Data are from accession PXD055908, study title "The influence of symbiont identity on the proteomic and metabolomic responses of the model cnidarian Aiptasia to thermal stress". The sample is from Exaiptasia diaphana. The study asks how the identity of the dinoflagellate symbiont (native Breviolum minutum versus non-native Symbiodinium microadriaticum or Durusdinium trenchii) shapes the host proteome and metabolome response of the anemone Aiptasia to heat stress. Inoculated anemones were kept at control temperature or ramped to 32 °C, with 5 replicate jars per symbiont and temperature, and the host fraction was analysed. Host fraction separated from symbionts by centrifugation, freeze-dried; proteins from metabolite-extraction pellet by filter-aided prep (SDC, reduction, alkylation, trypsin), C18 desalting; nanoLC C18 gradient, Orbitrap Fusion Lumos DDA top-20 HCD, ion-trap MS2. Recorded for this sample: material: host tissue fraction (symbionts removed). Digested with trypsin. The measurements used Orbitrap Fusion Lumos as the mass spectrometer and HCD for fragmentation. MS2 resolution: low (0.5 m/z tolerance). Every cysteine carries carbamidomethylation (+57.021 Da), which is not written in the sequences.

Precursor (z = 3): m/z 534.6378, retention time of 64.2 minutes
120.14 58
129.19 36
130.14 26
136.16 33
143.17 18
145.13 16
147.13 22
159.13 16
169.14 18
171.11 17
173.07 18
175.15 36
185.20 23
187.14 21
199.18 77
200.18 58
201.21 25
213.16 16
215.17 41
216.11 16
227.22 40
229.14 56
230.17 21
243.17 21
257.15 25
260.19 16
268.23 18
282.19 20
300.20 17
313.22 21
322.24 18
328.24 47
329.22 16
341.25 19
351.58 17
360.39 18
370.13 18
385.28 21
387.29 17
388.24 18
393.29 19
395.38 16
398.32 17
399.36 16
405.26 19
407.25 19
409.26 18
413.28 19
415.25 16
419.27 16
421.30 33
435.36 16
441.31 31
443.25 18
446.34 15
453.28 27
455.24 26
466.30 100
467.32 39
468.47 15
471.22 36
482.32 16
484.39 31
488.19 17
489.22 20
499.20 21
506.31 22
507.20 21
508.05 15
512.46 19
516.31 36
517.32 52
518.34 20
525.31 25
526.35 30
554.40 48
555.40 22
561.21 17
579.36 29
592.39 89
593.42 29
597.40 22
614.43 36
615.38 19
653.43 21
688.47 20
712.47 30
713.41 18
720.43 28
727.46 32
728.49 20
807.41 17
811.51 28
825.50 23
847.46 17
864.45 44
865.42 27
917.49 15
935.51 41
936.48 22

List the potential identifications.
LIIDVLAGSQGNFVR (very strong, 99%)

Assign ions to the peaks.
592.39  y5
199.18  a2
120.14  imm F
517.32  y4-H2O
554.40  b5
864.45  y8
935.51  y9
227.22  b2
175.15  y1
421.30  y3
593.42  y5 isotope
720.43  y6
865.42  y8 isotope
455.24  b4
936.48  y9 isotope
555.40  b5 isotope
688.47  y13^2
322.24  b3-H2O
807.41  y7
398.32  b8^2

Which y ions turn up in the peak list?
y1, y3, y5, y6, y7, y8, y9 and y13.

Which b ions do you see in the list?
b2, b4, b5 and b8.

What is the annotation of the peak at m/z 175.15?
m/z 175.15 is labelled y1, which refers to the last residue (R), charge 1+.